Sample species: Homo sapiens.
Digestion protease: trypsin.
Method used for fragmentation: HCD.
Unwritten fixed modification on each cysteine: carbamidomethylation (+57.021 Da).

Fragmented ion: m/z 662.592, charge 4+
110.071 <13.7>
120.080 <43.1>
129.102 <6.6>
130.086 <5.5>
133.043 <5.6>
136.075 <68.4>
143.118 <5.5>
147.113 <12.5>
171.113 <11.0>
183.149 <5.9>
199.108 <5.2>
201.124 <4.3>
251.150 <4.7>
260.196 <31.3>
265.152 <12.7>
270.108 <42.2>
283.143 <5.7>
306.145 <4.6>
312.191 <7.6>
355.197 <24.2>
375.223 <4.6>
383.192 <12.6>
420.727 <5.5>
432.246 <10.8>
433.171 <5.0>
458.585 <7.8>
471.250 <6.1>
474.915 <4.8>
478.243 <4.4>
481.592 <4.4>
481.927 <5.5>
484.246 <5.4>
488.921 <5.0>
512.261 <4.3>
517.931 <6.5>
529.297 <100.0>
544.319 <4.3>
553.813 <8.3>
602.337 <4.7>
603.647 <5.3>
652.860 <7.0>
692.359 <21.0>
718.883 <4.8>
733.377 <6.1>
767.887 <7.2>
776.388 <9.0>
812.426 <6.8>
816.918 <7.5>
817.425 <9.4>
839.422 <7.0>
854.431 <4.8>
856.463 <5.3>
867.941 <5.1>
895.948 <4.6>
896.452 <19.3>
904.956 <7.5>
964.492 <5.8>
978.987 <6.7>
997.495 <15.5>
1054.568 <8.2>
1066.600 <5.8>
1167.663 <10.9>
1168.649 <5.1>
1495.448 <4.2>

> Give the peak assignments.
147.113 -> y1 +K | 260.196 -> y2 +I | 375.223 -> y3 +D | 432.246 -> y4 +G | 529.297 -> y5 +P | 265.152 -> y5 2+ | 692.359 -> y6 +Y | 839.422 -> y7 +F | 896.452 -> y8 +G | 997.495 -> y9 +T | 199.108 -> b2 +TP | 312.191 -> b3 +L | 471.250 -> b8 2+ | 1054.568 -> b9 +L | 1167.663 -> b10 +L | 652.860 -> b11 2+ +H | 488.921 -> b12 3+ +C | 776.388 -> b13 2+ +S | 517.931 -> b13 3+ | 904.956 -> b16 2+ +VTG | 603.647 -> b16 3+ | 129.102 -> y1-H2O | 130.086 -> y1-NH3 | 544.319 -> b5-H2O | 767.887 -> b13-NH3 2+ | 816.918 -> b14-H2O 2+ | 817.425 -> b14-NH3 2+ | 867.941 -> b15-NH3 2+ | 895.948 -> b16-H2O 2+ | 171.113 -> a2 | 201.124 -> internal VT | 251.150 -> internal LH | 270.108 -> internal PGD | 306.145 -> internal TGF | 383.192 -> internal PGDI | 433.171 -> internal YPGD | 110.071 -> imm H | 120.080 -> imm F | 133.043 -> imm C(cam) | 136.075 -> imm Y

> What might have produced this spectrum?
TPLLHQHNLLHCSVTGFYPGDIK
Reliability: 99%
Runners-up: none close

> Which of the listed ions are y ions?
y1, y2, y3, y4, y5, y6, y7, y8 and y9.